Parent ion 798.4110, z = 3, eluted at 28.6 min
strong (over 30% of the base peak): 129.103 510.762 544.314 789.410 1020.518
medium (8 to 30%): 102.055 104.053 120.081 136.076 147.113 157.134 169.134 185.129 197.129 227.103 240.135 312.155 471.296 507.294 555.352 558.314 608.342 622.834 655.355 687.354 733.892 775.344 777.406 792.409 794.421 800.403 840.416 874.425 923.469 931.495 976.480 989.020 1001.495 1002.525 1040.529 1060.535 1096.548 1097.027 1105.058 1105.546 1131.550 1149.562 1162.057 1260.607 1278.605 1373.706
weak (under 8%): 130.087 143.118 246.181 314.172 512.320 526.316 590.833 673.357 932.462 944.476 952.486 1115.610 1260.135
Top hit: LAEKLKEM[+15.9949]GVEEPEWTNFVK
Conf.: secure
PTMs: oxidation on M8
Monoisotopic mass: 2392.1984 Da
Mass error: +5.3 ppm
Share of listed intensity explained: 63%
Bonds covered: 14 of 19
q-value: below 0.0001
Protein: Small ribosomal subunit protein eS19 (rps19e, Q6M0W2)
Position in protein: 16-35
Protein's organism: Methanococcus maripaludis
Observed mass: 2392.211 Da
Order taken from the database: L1-A2, K6-V10
Fragment annotation: {"102.055": "immonium E", "104.053": "immonium M", "120.081": "immonium F", "129.103": "y1-H2O", "130.087": "y1-NH3", "147.113": "y1", "157.134": "a2", "185.129": "b2", "197.129": "y3++", "227.103": "internal EP", "246.181": "y2", "314.172": "b3", "507.294": "y4", "510.762": "y8++", "555.352": "b5", "558.314": "b10++", "608.342": "y5", "622.834": "b11++", "687.354": "b12++", "775.344": "internal PEWTNF", "792.409": "precursor-H2O+++", "794.421": "y6", "800.403": "b14++", "923.469": "y7", "944.476": "y16-CH4SO++", "976.480": "y16++", "1020.518": "y8", "1040.529": "y17++", "1105.058": "y18++", "1115.610": "b10", "1131.550": "y9-H2O", "1149.562": "y9", "1278.605": "y10", "1373.706": "b12"}

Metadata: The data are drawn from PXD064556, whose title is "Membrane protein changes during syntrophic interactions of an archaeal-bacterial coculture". The study covers Nitratidesulfovibrio vulgaris str. Hildenborough and Methanococcus maripaludis S2. Recorded for this sample: treatment: monoculture; material: whole cells; medium: CCMA medium, anaerobic, 37 °C; time: stationary phase. Proteins were cut into peptides with trypsin. Mass spectrometer: Orbitrap Exploris 480. Fragmentation method: HCD.